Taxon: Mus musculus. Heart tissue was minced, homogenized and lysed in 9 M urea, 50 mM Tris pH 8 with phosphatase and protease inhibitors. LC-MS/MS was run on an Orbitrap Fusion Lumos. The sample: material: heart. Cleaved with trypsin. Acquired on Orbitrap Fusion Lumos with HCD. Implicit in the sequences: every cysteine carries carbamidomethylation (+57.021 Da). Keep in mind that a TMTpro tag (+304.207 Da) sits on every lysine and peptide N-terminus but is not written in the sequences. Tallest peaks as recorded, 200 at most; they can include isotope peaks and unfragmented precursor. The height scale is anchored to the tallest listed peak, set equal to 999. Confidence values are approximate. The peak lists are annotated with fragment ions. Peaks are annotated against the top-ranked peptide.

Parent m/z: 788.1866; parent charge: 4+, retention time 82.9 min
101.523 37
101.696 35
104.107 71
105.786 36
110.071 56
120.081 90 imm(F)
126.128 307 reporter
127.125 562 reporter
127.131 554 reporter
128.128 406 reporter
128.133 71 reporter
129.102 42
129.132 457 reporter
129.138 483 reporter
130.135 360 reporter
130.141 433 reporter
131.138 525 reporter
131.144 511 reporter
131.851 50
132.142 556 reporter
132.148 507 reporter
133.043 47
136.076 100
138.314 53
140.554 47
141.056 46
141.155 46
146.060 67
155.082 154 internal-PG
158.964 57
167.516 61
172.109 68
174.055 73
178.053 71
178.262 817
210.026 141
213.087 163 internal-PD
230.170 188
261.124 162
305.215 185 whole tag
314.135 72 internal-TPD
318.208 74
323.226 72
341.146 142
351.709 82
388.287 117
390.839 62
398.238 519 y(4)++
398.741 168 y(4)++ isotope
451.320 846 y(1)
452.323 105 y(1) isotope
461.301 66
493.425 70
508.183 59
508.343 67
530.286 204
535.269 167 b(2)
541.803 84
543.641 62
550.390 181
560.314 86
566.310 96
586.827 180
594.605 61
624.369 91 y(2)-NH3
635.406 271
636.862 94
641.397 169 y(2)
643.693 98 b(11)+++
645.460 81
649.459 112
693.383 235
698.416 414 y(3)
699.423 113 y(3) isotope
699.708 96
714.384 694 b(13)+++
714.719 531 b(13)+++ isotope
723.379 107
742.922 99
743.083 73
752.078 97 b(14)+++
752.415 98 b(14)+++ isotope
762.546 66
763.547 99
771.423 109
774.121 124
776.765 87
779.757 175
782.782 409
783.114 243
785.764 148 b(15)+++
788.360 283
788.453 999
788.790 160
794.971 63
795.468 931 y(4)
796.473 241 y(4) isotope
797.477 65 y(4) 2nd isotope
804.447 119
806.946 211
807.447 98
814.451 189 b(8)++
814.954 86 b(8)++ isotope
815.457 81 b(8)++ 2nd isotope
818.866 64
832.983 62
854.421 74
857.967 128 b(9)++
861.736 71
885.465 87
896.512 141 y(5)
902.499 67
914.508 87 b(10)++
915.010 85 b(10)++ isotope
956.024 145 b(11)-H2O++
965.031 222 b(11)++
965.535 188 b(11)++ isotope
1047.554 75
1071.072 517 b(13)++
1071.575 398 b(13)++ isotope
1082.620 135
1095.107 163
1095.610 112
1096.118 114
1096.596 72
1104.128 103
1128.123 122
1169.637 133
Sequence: DDFRKELDSITPDITPGW[Trp->Kynurenin]K
Confidence: strong, 90%
Could also be: -
Modified residues: oxidation to kynurenine on W18
Elemental formula: C123[13C]21H228N28[15N]6O43
Monoisotopic mass: 3148.7226 Da
Explained intensity: 59%
Bonds covered: 11 of 18
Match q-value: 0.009
Protein match: MICOS complex subunit Mic60 (Immt, Q8CAQ8)
Residues: 366-384
Protein's organism: Mus musculus
Neutral mass: 3148.717 Da
Residues the ladder does not order: D1-D2, F3-D8, P12-D13